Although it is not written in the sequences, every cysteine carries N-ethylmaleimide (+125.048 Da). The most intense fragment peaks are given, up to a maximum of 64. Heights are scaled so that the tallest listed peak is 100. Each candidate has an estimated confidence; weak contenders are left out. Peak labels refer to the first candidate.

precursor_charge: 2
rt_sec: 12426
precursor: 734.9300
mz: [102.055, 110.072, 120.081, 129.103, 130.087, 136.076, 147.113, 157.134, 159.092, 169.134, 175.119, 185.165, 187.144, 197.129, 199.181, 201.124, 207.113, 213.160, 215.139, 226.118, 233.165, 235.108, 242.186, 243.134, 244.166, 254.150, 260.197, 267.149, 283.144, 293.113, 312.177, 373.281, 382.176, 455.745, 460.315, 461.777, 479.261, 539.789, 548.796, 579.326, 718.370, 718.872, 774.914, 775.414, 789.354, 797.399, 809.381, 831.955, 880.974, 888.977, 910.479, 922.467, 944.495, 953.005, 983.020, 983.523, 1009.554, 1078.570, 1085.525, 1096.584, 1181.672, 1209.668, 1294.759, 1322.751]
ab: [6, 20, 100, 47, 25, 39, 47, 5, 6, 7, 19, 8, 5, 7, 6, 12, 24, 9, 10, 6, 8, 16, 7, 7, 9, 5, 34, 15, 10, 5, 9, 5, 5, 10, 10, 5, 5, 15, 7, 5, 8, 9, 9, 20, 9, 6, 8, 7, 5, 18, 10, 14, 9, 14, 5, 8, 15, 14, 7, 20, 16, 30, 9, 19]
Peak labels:
  147.113 y1
  260.197 y2
  373.281 y3
  460.315 y4
  797.399 b6
  910.479 b7
  455.745 b7(2+)
  1009.554 b8
  1096.584 b9
  548.796 b9(2+)
  1209.668 b10
  1322.751 b11
  129.103 y1-18
  130.087 y1-17
  242.186 y2-18
  1078.570 b9-18
  539.789 b9-18(2+)
  1181.672 a10
  1294.759 a11
  102.055 E immonium
Candidate peptides:
  IRGLECLVSILK (prob. 0.99)
Modified residues: only the fixed ones
Elemental formula: C66H117N17O18S
Theoretical neutral mass: 1467.8483 Da
Mass error: -2.0 ppm
Matched intensity: 40%
Backbone bonds with an ion: 6 of 11
From protein: LD29171p (Sec71, Q9VJW1)
Location: 503-514
Taxon: Drosophila melanogaster
Observed mass: 1467.845 Da
Residues whose order the peaks leave open: I1-C6

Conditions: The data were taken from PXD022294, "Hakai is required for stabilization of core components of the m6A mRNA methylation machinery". Taxonomy: Drosophila melanogaster. The sample: strain: S2R+; material: cells; genotype: control knockdown (lacZ dsRNA). Proteolysis: trypsin. Fragmentation by HCD; spectra measured on Q Exactive Plus.